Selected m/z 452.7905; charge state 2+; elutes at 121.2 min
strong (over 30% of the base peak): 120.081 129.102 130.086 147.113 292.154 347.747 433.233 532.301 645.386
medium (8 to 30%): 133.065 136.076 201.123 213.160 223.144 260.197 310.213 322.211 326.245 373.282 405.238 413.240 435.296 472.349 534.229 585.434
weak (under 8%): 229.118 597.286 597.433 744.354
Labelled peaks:
y_1	147.113
y_2	260.197
y_3	373.282
b_4	532.301
b_5	645.386
y_1-18	129.102
y_1-17	130.086
Assignment: (+42.01)-VRPHLLK
Confidence: 0.99
Other candidates: none close
Mods: acetylation on the N-terminus | Formula: C42H73N13O9 | Calculated mass: 903.5654 Da | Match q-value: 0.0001 | Protein's organism: Homo sapiens | Measured neutral mass: 903.566 Da | Residues whose order the peaks leave open: V1-H4

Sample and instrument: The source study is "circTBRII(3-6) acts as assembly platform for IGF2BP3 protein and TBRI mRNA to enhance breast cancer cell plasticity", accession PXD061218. Taxonomy: Homo sapiens. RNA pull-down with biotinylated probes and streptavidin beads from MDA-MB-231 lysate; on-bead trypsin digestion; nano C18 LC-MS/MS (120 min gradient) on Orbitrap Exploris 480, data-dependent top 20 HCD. Recorded for this sample: strain: MDA-MB-231; material: cell lysate; extract: RNA pull-down with biotinylated antisense probe, on-bead tryptic digest. Enzymatic digestion was performed using trypsin. For these measurements the instrument was Orbitrap Exploris 480 and fragmentation was done by HCD.